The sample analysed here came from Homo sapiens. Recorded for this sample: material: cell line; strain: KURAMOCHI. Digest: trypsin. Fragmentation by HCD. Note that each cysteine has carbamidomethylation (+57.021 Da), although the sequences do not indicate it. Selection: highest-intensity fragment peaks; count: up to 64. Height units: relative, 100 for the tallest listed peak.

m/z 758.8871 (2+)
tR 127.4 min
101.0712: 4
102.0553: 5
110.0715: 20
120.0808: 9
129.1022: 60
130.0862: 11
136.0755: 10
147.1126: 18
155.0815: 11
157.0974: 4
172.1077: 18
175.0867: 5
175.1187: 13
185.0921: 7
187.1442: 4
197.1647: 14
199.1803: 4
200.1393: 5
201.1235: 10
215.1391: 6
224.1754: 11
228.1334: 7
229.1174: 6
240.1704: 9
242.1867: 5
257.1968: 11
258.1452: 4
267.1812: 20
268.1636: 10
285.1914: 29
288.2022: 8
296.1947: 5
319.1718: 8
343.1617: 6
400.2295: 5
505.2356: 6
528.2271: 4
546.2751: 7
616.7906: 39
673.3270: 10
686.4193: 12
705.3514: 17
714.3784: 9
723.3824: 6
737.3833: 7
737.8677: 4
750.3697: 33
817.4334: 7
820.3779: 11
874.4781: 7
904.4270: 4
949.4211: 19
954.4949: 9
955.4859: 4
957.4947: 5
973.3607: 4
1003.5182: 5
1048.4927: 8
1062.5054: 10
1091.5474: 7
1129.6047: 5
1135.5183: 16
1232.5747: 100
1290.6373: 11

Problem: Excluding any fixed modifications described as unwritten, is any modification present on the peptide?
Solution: Yes, specifically carbamylation on the N-terminus.

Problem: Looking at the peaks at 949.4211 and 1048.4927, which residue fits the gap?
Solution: Spacing 99.0716 -> valine (V), residue mass 99.0684.

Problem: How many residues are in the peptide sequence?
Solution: Residue count: 14.

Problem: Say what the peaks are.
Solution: y1 175.1187, y3 319.1718, y5 505.2356, y7 705.3514, y8 820.3779, y9 949.4211, y10 1048.4927, y11 1135.5183, y12 1232.5747, y12++ 616.7906, y13++ 673.3270, b1 172.1077, b2 285.1914, b2-H2O 267.1812, b2-NH3 268.1636, a2 257.1968, precursor-NH3++ 750.3697, internal PS-CO 157.0974, internal PS 185.0921, internal SL 201.1235, internal VE 229.1174, internal SLG 258.1452, internal PSVED 528.2271, imm E 102.0553

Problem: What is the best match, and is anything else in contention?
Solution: [+43.0058]-KIPSVEDSLGEGSR (prob. 0.99)

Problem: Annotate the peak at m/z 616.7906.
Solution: m/z 616.7906: y12++, the last 12 residues (PSVEDSLGEGSR), charge 2+.